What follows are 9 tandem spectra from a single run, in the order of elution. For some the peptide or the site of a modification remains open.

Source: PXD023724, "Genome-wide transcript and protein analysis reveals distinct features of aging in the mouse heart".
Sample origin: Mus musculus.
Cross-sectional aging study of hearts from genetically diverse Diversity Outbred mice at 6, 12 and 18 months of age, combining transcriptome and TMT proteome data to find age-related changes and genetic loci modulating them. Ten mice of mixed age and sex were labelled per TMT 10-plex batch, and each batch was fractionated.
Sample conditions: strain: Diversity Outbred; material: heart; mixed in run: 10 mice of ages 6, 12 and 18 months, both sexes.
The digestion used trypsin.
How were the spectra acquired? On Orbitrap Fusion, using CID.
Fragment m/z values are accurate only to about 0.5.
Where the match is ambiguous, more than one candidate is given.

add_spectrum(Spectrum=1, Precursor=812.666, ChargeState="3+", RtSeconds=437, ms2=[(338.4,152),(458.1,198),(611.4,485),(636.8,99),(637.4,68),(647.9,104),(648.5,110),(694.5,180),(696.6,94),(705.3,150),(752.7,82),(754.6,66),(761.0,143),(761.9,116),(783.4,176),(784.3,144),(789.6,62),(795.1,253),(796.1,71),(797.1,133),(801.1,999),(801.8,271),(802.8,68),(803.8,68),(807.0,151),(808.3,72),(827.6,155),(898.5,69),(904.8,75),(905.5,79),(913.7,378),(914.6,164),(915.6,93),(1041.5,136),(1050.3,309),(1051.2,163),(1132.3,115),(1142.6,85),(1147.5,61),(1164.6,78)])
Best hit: (tmt)-VQGREDENDDEDGDSGEYR + a sodium ion in place of a proton (+21.982 Da) (site open)
Estimated probability: 40%
Also possible: something unlisted (60%)
Peak assignments: 338.4 (y2); 458.1 (b6^2+); 611.4 (y5); 636.8 (b9^2+); 694.5 (b10^2+); 761.0 (b11-H2O^2+); 783.4 (y7); 807.0 (precursor-H2O^3+); 827.6 (b12^2+); 898.5 (y8); 913.7 (b14^2+); 1050.3 (b17^2+); 1147.5 (y10-NH3); 1164.6 (y10)

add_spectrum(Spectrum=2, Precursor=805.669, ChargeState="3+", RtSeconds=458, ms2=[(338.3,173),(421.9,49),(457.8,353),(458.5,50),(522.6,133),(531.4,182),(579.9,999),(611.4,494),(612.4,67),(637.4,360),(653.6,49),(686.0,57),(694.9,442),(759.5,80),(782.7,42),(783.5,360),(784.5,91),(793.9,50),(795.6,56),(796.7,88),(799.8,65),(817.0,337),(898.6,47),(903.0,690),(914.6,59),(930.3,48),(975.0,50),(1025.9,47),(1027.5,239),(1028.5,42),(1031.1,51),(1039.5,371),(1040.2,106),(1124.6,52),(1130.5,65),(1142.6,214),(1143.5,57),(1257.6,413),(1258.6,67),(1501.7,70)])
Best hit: (tmt)-VQGREDEN(deam)DDEDGDSGEYR
Estimated probability: 95%
Peak assignments: 338.3 (y2); 457.8 (b6^2+); 522.6 (b7^2+); 579.9 (b8^2+); 611.4 (y5); 612.4 (y5 13C); 637.4 (b9^2+); 653.6 (b4-NH3); 686.0 (b10-H2O^2+); 694.9 (b10^2+); 759.5 (b11^2+); 782.7 (b5-NH3); 783.5 (y7); 784.5 (y7 13C); 817.0 (b12^2+); 898.6 (y8); 903.0 (b14^2+); 914.6 (b6); 975.0 (b16^2+); 1027.5 (y9); 1028.5 (y9 13C); 1039.5 (b17^2+); 1124.6 (y10-H2O); 1142.6 (y10); 1143.5 (y10 13C); 1257.6 (y11); 1258.6 (y11 13C); 1501.7 (y13)

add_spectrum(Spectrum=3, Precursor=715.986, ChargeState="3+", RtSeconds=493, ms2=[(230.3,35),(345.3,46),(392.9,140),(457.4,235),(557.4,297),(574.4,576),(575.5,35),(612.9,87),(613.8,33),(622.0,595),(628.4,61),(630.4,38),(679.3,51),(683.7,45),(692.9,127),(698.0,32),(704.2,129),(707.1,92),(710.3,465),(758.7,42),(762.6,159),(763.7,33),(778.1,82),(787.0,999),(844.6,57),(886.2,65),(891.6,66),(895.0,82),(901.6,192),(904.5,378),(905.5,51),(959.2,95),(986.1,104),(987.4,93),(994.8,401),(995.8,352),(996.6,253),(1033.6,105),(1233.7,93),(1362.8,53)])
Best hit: (tmt)-DNDGASDEAEEGGSQGK(tmt) plus a sodium ion in place of a proton (+21.982 Da), site not determined
Estimated probability: 90%
Peak assignments: 230.3 (b2^2+); 345.3 (b1); 457.4 (y7^2+); 557.4 (y9^2+ or b3-NH3); 574.4 (b3); 575.5 (b3 13C); 612.9 (y10-H2O^2+); 622.0 (y10^2+); 630.4 (y4-H2O); 679.3 (y11^2+); 692.9 (b11^2+); 710.3 (precursor-H2O^3+); 758.7 (y13^2+); 762.6 (y6); 763.7 (y6 13C); 778.1 (y14-H2O^2+); 787.0 (y14^2+); 844.6 (y15^2+); 886.2 (b16^2+); 901.6 (y16^2+); 904.5 (b7); 905.5 (b7 13C); 1033.6 (b8); 1233.7 (b10)

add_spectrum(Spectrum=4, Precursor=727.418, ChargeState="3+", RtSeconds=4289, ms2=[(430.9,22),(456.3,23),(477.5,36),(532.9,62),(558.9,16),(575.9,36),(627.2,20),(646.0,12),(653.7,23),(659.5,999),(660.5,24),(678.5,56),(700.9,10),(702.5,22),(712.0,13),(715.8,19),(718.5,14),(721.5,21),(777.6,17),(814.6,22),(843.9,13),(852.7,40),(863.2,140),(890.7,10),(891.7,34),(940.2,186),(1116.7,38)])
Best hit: FGPPGPPGK(tmt)PEISNVTK(tmt)
Estimated probability: 99%
Peak assignments: 456.3 (b5); 477.5 (y2); 532.9 (b9^2+); 575.9 (y12^3+); 627.2 (y14^3+); 659.5 (y15^3+); 702.5 (b12^2+); 721.5 (precursor-H2O^3+); 777.6 (y5); 814.6 (y11^2+); 852.7 (b15^2+); 863.2 (y12^2+); 891.7 (y13^2+); 940.2 (y14^2+); 1116.7 (y8)

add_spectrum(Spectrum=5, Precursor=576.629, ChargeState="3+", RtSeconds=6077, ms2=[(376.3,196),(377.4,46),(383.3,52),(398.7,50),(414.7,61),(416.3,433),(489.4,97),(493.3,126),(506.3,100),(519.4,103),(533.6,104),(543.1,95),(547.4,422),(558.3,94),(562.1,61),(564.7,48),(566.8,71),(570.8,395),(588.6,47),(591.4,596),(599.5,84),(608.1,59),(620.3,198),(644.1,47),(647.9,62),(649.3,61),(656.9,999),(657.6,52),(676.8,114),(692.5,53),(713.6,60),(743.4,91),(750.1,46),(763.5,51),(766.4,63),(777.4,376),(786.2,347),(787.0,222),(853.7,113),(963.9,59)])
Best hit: (tmt)-GMELSSEVLDIQR and a sodium ion in place of a proton (+21.982 Da), position not fixed by the fragments
Estimated probability: 40%
Also possible: something unlisted (60%)
Peak assignments: 416.3 (y3); 493.3 (b7^2+); 543.1 (b8^2+); 547.4 (b3); 570.8 (precursor-H2O^3+); 591.4 (y10^2+); 599.5 (b9^2+); 656.9 (b10^2+); 713.6 (b11^2+); 743.4 (y6); 777.4 (b12^2+)

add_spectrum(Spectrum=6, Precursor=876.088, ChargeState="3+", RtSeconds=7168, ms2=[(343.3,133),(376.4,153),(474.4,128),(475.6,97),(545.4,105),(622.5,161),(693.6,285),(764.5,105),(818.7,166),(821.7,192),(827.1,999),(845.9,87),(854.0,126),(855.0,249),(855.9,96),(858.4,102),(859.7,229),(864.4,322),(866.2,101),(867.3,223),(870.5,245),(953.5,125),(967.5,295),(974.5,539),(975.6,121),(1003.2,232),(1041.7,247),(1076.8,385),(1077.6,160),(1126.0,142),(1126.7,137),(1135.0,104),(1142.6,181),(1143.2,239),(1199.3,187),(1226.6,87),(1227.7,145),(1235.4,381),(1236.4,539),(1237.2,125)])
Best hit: unidentified

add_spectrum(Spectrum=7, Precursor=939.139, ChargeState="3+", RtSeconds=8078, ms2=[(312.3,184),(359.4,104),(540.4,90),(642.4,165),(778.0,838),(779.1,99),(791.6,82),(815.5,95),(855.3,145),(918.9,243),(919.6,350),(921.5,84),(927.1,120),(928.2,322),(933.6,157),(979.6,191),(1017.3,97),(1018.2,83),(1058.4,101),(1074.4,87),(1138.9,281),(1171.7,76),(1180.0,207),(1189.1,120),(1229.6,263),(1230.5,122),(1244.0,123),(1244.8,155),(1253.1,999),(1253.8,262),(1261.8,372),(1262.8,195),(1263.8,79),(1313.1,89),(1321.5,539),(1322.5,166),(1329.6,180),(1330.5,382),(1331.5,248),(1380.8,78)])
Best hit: no confident match

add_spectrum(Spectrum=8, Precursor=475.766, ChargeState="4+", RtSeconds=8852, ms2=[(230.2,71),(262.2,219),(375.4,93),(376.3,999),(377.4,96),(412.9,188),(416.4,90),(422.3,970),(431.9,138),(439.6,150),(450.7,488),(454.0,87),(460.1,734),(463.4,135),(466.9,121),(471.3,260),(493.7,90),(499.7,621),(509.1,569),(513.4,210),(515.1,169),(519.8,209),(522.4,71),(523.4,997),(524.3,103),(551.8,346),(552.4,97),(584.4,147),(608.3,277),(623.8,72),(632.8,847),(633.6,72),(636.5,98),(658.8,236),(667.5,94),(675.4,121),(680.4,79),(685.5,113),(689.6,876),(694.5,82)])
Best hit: (tmt)-IVAATLSDPELFK(tmt) with a calcium ion in place of two protons (+37.947 Da) (unlocalised)
Estimated probability: 90%
Peak assignments: 262.2 (y2^2+); 376.3 (y1); 377.4 (y1 13C); 431.9 (y5^2+); 471.3 (precursor-H2O^4+); 513.4 (b3); 519.8 (b8^2+); 523.4 (y2); 524.3 (y2 13C); 551.8 (y7^2+); 584.4 (b4); 608.3 (y8^2+); 623.8 (b10-H2O^2+); 632.8 (b10^2+); 636.5 (y3); 658.8 (y9^2+); 667.5 (b5-H2O); 680.4 (b11-H2O^2+); 685.5 (b5 or y10-H2O^2+); 689.6 (b11^2+); 694.5 (y10^2+)

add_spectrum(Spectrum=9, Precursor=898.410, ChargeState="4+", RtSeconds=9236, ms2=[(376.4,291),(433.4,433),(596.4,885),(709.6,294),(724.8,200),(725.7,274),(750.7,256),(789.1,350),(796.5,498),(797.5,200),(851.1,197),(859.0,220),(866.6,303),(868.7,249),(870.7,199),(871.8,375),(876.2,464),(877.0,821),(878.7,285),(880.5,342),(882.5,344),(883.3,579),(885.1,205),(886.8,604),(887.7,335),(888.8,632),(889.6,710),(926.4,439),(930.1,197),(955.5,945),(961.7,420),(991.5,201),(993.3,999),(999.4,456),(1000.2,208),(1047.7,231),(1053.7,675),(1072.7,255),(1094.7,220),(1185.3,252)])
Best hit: (tmt)-AAFFVTLDEDSHC(cam)YNPDDETSLSLYGK(tmt) + a calcium ion in place of two protons (+37.947 Da) (site open)
Estimated probability: 40%
Also possible: something unlisted (60%)
Peak assignments: 376.4 (y1); 433.4 (y2); 596.4 (y3); 709.6 (y4); 796.5 (y5); 797.5 (y5 13C); 866.6 (b6); 871.8 (y20^3+); 961.7 (b7-H2O); 991.5 (b15-H2O^2+); 1094.7 (b8)